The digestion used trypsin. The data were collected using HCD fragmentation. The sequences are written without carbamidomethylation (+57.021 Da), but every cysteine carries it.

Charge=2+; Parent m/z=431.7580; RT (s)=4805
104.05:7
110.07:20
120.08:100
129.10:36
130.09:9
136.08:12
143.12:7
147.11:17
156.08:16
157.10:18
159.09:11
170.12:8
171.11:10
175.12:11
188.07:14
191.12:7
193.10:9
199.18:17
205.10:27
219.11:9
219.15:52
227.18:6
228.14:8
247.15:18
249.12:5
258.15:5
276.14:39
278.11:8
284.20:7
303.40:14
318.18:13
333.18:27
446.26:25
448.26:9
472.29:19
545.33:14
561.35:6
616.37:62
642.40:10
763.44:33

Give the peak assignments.
147.11 y(1)+, 333.18 y(3)+, 446.26 y(4)+, 545.33 y(5)+, 616.37 y(6)+, 763.44 y(7)+, 247.15 b(2)+, 318.18 b(3)+, 129.10 y(1)-H2O+, 130.09 y(1)-NH3+, 258.15 y(2)-H2O+, 219.15 a(2)+, 143.12 internal AV-CO, 171.11 internal AV, 191.12 internal FA-CO, 219.11 internal FA, 284.20 internal AVI, 120.08 imm(F)

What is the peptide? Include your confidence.
VFAVIGEK - firm, 99%

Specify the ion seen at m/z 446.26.
At m/z 446.26: y(4)+, corresponding to the last 4 residues (IGEK), charge 1+.

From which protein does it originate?
GH21596p (Dmel\CG5023, Q9I7J0), residues 16 to 23.